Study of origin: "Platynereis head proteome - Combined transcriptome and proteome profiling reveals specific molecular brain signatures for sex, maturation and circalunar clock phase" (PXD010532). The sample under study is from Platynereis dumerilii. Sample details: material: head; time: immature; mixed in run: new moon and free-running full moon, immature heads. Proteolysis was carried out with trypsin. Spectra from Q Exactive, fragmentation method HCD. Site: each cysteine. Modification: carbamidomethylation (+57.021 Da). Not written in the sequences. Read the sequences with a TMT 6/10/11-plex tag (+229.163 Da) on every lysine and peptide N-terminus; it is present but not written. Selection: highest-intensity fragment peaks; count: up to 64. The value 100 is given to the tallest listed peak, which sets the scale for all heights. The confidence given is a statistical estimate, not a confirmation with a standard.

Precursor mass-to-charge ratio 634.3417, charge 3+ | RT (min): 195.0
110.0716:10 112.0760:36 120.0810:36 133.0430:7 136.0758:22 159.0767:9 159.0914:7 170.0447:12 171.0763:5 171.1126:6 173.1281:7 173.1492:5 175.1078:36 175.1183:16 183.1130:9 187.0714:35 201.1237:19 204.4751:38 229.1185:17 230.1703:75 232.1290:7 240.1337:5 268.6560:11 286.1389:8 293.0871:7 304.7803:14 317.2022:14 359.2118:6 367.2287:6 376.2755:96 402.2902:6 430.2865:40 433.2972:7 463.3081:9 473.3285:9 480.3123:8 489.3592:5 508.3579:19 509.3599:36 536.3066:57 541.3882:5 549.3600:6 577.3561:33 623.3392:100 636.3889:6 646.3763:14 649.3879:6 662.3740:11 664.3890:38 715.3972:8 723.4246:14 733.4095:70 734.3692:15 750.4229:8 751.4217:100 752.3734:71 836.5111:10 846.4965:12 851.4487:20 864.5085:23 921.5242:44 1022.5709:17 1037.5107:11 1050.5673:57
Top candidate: SLFSSIGEVESCK
Estimated probability: 0.99
Runners-up: none
Matched intensity: 71% | Cleavages seen: 11 of 12 | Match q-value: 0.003 | Precursor neutral mass: 1900.003 Da
Marked peaks: y1 (376.2755); y2 (536.3066); y2(2+) (268.6560); y3 (623.3392); y5 (851.4487); y7 (1037.5107); b1 (317.2022); b2 (430.2865); b3 (577.3561); b4 (664.3890); b5 (751.4217); b6 (864.5085); b7 (921.5242); b8 (1050.5673); y4-H2O (734.3692); b4-H2O (646.3763); b5-H2O (733.4095); b6-H2O (846.4965); a2 (402.2902); a3 (549.3600); a4 (636.3889); a5 (723.4246); a6 (836.5111); a8 (1022.5709); GE-CO internal (159.0767); IG internal (171.1126); SI-CO internal (173.1281); SI-H2O internal (183.1130); GE internal (187.0714); SI internal (201.1237); EV internal (229.1185); GEV internal (286.1389); imm. F (120.0810); imm. C(cam) (133.0430); whole tag (230.1703)